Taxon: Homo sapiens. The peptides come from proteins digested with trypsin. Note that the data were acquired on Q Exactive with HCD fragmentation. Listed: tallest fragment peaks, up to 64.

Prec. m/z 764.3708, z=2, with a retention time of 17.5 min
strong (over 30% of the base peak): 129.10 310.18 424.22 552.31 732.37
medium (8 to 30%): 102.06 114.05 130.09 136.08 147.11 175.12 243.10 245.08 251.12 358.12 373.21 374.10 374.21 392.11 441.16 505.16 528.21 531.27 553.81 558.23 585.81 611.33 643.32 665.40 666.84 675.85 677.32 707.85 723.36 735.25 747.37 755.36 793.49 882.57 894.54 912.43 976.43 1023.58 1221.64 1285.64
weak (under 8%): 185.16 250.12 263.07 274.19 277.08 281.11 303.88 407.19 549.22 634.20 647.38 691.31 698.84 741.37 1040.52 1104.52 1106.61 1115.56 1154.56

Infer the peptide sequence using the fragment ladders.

Neutral mass 1526.727 Da (precursor m/z 764.3708, 2+).

Beginning at water plus a proton (19.018), read the y ions from the C-terminus:
y1 147.11: +128.09 = K
y2 310.18: +163.07 = Y
y3 424.22: +114.04 = N
y4 552.31: +128.09 = K
y5 665.40: +113.09 = L/I
y6 793.49: +128.09 = K
y7 894.54: +101.05 = T
y8 1023.58: +129.04 = E
y10 1285.64: +262.06 = tentatively D + M(+15.99), order unknown
Step from the final y ion to the whole peptide (MH+): 242.09 = tentatively N + Q, order unknown

b ions in order from the N-terminus, measured from a proton (1.007):
b1 114.05: +113.04 = A with the terminal +42.01
b2 243.10: +129.05 = E
b3 358.12: +115.02 = D
b4 505.16: +147.04 = M(+15.99)
b5 634.20: +129.04 = E
b6 735.25: +101.05 = T
b8 976.43: +241.18 = tentatively K + L/I, order unknown
b9 1104.52: +128.09 = K
How far from the last b ion to MH+ minus water? 405.20 = a stretch that the mass alone does not identify

The spectrum matches [+42.0106]-AEDM[+15.9949]ETKIKNYK, whose calculated mass is 1526.729 Da. Note that the steps do not separate L from I.

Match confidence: high, 99%
Peak annotations:
147.11: y1
310.18: y2
424.22: y3
552.31: y4
665.40: y5
793.49: y6
894.54: y7
1023.58: y8
585.81: y9^2+
1285.64: y10
643.32: y10^2+
707.85: y11^2+
114.05: b1
243.10: b2
358.12: b3
505.16: b4
634.20: b5
735.25: b6
976.43: b8
1104.52: b9
691.31: b11^2+
129.10: y1-H2O
130.09: y1-NH3
407.19: y3-NH3
1106.61: y9-CH4SO
553.81: y9-CH4SO^2+
1221.64: y10-CH4SO
611.33: y10-CH4SO^2+
675.85: y11-CH4SO^2+
698.84: y11-H2O^2+
441.16: b4-CH4SO
912.43: b8-CH4SO
1040.52: b9-CH4SO
1154.56: b10-CH4SO
732.37: parent-CH4SO^2+
755.36: parent-H2O^2+
245.08: internal ED
263.07: internal DM[+15.9949]
277.08: internal M[+15.9949]E
374.10: internal EDM[+15.9949]-H2O
392.11: internal EDM[+15.9949]
102.06: imm. E
136.08: imm. Y